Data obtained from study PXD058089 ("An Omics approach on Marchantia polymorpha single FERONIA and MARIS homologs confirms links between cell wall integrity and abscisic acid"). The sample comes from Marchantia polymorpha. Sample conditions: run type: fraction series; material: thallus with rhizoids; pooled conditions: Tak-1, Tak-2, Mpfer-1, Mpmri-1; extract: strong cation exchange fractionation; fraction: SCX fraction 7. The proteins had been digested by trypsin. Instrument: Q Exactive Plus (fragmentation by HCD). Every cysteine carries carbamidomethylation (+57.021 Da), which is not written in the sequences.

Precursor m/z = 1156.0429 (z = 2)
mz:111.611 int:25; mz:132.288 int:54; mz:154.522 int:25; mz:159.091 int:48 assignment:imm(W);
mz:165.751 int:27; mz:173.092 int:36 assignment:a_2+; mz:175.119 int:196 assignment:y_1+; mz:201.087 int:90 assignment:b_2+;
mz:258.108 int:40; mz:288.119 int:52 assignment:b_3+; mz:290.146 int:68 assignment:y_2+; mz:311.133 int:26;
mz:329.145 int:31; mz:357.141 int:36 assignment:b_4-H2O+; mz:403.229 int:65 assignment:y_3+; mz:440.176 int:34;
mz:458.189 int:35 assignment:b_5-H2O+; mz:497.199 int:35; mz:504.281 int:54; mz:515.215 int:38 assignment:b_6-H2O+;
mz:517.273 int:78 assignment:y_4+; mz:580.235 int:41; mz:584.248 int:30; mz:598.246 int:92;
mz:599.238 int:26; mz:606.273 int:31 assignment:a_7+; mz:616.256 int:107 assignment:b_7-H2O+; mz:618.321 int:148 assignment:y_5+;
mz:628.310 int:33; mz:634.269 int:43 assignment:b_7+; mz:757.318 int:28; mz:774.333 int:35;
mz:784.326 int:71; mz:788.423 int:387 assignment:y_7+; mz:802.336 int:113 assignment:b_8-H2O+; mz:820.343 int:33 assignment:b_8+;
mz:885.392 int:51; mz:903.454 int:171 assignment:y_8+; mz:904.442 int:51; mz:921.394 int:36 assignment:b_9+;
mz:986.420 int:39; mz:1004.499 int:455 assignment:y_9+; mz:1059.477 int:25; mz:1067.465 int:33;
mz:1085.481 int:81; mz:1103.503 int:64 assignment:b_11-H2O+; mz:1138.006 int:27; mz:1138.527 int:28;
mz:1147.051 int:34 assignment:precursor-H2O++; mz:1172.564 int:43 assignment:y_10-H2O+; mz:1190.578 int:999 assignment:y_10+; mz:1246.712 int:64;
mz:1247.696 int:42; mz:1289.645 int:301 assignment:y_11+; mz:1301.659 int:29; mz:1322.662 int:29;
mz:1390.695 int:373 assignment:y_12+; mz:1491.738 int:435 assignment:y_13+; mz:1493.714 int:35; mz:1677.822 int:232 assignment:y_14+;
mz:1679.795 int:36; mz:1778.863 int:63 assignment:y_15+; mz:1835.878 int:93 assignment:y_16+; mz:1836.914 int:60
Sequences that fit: {"AESSTGTWTTVWTDGLTNLDR": "99%"}
Mods: none
Molecular formula: C99H151N27O37
Precursor mass error: -2.2 ppm
Share of listed intensity explained: 79%
Backbone bonds with an ion: 17 of 20
Source protein: Ribulose bisphosphate carboxylase large chain (rbcL, P06292)
Stretches of unproven order: A1-E2, S4-T5, G15-L16